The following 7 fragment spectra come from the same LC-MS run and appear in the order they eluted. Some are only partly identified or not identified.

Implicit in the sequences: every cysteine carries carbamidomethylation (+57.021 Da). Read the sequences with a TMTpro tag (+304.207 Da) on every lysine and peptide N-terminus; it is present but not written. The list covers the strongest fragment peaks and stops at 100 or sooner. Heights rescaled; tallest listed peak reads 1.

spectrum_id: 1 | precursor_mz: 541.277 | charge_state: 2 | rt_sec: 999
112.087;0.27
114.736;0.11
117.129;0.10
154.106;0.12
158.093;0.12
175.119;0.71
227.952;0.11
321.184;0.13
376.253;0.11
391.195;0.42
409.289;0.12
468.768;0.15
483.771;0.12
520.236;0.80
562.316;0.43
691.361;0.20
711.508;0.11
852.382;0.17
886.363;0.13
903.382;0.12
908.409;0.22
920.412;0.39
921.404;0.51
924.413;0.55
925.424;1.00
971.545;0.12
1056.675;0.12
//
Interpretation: AADESER
Assignment confidence: weak
Peaks accounted for:
| m/z | ion |
|---|---|
| 112.087 | immonium R-17 |
| 158.093 | y1-17 |
| 175.119 | y1 |
| 376.253 | b1 |
| 391.195 | y3 |
| 520.236 | y4 |
| 562.316 | b3 |
| 691.361 | b4 |

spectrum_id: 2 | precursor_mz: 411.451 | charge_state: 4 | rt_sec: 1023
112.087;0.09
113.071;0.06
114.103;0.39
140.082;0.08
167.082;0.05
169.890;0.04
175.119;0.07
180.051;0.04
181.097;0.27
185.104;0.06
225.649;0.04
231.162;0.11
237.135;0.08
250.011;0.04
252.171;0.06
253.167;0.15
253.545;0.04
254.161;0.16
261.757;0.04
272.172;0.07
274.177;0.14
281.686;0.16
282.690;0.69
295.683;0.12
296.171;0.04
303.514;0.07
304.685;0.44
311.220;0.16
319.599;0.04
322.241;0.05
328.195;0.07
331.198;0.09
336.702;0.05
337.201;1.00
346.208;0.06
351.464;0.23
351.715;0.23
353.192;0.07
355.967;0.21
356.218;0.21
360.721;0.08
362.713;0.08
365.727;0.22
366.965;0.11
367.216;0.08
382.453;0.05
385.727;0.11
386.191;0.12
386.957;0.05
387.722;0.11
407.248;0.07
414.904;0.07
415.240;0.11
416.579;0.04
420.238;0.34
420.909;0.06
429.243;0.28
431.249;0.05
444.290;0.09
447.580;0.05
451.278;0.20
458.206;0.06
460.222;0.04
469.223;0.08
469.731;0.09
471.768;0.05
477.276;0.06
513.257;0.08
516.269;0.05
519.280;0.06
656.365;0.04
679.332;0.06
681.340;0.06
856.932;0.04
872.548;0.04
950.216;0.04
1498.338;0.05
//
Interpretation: unassigned

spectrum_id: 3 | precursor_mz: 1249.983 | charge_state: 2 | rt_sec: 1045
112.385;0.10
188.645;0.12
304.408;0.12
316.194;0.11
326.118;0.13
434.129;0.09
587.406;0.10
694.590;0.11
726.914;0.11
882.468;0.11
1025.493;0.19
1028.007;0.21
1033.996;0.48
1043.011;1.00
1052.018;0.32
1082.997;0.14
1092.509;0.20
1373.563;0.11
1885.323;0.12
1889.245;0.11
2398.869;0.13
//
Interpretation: no reliable match

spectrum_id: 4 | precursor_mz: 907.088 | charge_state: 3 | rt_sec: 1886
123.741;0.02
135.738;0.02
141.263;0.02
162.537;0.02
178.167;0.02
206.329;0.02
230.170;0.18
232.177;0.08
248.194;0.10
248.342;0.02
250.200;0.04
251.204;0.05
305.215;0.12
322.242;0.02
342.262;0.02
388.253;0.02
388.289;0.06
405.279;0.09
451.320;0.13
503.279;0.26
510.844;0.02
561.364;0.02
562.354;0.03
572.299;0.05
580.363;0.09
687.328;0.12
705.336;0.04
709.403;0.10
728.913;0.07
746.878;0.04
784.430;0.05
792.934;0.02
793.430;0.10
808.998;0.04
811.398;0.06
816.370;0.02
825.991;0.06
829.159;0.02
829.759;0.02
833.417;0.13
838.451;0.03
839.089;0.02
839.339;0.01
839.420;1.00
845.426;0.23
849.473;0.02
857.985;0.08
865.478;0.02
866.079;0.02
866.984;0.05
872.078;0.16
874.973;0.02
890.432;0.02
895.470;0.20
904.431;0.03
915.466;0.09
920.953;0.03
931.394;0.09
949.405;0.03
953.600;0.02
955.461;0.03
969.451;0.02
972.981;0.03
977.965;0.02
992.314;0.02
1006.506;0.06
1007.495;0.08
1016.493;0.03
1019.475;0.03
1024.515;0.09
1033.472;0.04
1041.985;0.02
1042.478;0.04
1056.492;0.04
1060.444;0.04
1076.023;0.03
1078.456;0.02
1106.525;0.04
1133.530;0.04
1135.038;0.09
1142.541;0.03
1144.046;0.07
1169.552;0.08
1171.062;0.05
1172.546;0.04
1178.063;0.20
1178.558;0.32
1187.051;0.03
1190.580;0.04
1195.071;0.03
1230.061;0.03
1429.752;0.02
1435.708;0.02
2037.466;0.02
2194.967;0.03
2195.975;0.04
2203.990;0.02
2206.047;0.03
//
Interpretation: none found

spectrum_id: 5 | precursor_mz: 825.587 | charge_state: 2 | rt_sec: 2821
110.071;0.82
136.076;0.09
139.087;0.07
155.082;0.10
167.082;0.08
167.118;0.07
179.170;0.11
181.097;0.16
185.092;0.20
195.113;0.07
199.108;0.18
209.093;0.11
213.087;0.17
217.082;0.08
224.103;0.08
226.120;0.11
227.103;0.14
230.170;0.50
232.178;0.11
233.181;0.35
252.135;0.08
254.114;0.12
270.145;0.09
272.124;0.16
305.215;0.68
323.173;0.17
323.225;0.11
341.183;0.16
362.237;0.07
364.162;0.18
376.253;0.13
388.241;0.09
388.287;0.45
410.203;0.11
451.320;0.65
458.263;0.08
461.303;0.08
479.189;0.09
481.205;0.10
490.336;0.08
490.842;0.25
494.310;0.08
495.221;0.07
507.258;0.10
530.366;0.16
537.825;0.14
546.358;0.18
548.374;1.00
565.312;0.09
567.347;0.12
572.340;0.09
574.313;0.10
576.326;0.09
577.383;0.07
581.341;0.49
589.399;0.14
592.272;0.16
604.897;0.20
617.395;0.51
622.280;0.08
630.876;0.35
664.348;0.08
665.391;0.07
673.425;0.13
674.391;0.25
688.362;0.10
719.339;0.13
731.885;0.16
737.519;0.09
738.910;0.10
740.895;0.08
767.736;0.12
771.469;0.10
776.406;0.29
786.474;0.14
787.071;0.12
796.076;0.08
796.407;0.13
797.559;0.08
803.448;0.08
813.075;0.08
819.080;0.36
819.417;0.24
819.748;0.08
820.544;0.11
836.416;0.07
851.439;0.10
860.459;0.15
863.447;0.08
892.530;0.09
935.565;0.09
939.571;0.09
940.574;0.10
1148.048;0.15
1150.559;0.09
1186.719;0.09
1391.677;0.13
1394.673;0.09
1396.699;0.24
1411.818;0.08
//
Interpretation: unassigned

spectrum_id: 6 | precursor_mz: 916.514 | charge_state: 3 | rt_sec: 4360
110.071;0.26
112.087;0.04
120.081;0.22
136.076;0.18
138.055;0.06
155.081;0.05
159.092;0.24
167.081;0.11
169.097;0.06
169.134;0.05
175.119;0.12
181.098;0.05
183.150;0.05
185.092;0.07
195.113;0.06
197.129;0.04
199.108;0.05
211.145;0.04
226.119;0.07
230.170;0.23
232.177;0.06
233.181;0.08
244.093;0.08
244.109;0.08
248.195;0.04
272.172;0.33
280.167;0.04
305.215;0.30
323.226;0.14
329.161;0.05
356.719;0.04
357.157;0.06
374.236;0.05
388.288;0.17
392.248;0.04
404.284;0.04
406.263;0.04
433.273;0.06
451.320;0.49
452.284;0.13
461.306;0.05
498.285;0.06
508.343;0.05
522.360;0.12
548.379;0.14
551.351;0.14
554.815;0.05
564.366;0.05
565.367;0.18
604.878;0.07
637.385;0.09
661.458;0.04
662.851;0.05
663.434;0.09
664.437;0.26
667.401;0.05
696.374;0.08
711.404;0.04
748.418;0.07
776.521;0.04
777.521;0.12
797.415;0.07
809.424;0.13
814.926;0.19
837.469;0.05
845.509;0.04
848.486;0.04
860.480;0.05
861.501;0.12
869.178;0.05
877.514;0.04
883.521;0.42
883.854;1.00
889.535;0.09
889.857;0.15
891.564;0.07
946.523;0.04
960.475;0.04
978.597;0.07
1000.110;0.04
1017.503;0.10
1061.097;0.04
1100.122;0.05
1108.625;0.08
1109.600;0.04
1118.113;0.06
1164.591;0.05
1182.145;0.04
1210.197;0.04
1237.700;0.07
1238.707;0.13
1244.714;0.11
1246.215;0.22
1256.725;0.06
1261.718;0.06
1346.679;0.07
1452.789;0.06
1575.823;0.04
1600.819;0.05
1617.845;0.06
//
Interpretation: none found

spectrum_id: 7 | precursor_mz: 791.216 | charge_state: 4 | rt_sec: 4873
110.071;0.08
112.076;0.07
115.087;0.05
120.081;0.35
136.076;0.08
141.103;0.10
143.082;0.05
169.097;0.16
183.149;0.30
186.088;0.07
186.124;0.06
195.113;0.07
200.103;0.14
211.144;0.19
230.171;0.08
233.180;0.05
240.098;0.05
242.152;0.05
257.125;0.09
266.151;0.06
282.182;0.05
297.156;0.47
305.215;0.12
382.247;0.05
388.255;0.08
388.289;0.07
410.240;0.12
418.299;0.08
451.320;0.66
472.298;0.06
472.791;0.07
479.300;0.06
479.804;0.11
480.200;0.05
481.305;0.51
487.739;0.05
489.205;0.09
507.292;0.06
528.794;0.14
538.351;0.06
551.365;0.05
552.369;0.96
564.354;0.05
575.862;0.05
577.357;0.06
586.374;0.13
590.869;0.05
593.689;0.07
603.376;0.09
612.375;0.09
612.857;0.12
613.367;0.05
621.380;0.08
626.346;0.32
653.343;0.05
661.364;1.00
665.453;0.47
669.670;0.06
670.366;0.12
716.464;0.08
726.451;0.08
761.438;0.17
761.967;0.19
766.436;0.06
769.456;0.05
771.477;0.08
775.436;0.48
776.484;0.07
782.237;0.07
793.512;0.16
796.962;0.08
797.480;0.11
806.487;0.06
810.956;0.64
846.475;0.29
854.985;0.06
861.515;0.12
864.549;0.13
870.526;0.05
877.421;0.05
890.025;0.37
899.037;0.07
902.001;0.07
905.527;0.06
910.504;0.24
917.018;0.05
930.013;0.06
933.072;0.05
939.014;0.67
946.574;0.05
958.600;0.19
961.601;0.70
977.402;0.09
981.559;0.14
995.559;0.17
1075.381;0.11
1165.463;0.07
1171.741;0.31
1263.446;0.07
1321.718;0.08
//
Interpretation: none found

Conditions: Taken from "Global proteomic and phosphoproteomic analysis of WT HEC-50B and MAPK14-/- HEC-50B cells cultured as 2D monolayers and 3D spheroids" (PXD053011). The sample was obtained from Homo sapiens. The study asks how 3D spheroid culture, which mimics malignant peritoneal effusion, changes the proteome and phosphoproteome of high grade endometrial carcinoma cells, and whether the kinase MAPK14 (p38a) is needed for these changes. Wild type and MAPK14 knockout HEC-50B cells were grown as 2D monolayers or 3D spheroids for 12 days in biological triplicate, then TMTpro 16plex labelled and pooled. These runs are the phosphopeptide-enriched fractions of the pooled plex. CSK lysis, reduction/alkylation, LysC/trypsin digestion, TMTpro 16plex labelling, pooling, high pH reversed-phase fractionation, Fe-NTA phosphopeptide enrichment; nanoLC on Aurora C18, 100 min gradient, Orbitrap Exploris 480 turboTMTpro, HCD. Conditions of this sample: strain: HEC-50B; material: cells; time: 12 days culture; extract: phosphopeptides (Fe-NTA enrichment); mixed conditions: wild type and MAPK14 knockout, 2D monolayer and 3D spheroid; fraction: 3. The proteins underwent trypsin digestion. Precursors were fragmented using HCD; instrument: Orbitrap Exploris 480.